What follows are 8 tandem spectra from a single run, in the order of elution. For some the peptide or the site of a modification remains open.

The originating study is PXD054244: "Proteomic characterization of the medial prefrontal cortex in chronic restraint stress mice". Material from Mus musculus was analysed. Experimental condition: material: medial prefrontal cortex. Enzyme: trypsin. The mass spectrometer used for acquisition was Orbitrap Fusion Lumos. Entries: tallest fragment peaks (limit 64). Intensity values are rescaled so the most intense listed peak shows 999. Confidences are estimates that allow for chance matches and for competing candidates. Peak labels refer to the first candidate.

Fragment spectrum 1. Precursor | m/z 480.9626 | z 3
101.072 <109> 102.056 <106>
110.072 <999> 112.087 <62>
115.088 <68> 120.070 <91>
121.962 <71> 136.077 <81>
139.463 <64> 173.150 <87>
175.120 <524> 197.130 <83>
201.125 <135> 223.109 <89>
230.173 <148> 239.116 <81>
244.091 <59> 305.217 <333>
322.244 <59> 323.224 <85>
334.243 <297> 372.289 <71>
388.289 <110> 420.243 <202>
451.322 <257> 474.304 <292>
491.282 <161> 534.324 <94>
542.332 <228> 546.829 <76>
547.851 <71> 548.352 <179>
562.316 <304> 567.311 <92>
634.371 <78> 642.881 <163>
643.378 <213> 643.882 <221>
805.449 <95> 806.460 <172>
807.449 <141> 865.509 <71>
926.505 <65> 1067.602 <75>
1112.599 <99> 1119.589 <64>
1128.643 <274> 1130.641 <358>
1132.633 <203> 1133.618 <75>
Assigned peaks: nothing assigned
Putative IDs: none found

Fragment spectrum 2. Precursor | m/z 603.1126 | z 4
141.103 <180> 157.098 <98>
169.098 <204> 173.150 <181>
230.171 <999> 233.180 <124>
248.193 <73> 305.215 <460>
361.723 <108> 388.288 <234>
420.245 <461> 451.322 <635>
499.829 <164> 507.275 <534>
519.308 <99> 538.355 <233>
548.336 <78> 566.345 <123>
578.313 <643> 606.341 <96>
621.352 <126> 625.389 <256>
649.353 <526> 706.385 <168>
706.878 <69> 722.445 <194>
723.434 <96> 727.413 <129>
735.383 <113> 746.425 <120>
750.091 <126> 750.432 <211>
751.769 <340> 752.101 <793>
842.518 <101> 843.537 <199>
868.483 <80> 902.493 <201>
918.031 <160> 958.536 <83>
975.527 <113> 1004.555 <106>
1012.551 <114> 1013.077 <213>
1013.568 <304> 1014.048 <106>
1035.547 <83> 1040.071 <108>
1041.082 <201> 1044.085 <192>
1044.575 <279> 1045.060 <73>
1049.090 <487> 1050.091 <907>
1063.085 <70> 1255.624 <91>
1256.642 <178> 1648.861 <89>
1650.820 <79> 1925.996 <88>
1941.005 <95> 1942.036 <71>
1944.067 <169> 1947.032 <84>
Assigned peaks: 451.322 [y1], 566.345 [y2], 499.829 [y3^2], 420.245 [b1], 519.308 [b2], 606.341 [b3], 735.383 [b4], 706.385 [b7^2], 548.336 [y2-H2O], 1942.036 [b9-NH3], 305.215 [whole tag]
Putative IDs:
* (tmtpro)-DVSEK(tmtpro)EDK(tmtpro)DK(tmtpro): 0.80

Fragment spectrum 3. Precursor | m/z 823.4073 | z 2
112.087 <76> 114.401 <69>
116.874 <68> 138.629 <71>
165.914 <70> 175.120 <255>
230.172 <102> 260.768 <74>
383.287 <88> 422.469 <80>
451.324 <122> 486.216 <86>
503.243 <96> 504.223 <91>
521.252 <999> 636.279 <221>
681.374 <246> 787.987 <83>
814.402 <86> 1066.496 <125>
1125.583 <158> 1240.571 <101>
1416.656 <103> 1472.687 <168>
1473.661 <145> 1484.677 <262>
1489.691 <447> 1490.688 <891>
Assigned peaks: 175.120 [y1], 521.252 [y4], 636.279 [y5], 1066.496 [y9], 1240.571 [y11], 681.374 [b4], 503.243 [y4-H2O], 504.223 [y4-NH3], 814.402 [parent-H2O^2], 112.087 [imm. R-NH3]
Putative IDs:
* (tmtpro)-TSSTLSEDQMSR: 0.95

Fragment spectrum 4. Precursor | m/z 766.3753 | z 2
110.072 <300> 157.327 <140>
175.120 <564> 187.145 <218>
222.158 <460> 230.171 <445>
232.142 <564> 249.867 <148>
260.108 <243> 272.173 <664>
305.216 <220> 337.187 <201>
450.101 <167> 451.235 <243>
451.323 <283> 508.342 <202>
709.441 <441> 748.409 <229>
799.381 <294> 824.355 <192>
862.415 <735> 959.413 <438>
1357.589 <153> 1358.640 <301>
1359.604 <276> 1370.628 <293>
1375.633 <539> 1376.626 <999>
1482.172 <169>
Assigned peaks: 175.120 [y1], 232.142 [y2], 862.415 [y7], 799.381 [b4], 959.413 [b5], 305.216 [whole tag]
Putative IDs:
* (tmtpro)-SYDEC(cam)VLEGR: 0.90

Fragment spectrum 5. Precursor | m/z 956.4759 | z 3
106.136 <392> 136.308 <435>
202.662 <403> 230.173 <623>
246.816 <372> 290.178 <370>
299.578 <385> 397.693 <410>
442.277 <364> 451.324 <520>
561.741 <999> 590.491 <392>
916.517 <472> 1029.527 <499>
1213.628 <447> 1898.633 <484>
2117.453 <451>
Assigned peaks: nothing assigned
Putative IDs: none found

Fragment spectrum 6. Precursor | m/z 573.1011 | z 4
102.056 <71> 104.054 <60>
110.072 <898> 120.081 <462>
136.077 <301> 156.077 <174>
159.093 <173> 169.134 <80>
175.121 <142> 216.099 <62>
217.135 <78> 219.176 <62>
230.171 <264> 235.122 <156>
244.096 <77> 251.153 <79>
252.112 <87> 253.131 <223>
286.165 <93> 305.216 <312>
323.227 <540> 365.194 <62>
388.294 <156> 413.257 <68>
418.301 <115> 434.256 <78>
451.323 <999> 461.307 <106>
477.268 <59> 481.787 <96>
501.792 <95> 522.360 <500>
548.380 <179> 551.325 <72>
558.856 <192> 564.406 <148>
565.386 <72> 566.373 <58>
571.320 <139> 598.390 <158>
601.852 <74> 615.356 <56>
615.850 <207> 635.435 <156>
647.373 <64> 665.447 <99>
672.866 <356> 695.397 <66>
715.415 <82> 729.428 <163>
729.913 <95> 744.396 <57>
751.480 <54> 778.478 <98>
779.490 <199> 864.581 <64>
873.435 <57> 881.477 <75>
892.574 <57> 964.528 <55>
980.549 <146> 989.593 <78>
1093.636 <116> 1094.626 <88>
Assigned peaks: nothing assigned
Putative IDs: no peptide assigned

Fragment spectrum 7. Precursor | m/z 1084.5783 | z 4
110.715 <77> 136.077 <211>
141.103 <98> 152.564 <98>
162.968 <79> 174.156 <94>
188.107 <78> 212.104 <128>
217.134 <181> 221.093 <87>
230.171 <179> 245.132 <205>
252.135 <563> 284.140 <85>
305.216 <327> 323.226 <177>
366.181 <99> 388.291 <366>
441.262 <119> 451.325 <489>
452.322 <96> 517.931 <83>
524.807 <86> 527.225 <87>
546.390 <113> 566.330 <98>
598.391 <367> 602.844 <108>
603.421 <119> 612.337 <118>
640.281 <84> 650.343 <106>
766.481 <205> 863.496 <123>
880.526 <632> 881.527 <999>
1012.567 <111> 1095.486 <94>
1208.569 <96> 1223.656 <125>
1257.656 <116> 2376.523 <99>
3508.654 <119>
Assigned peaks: nothing assigned
Putative IDs: no peptide assigned

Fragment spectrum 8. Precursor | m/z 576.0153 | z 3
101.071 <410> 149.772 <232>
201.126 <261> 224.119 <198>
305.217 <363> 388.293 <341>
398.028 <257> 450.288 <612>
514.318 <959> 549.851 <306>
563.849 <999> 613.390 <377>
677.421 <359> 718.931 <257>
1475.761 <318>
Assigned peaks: nothing assigned
Putative IDs: unassigned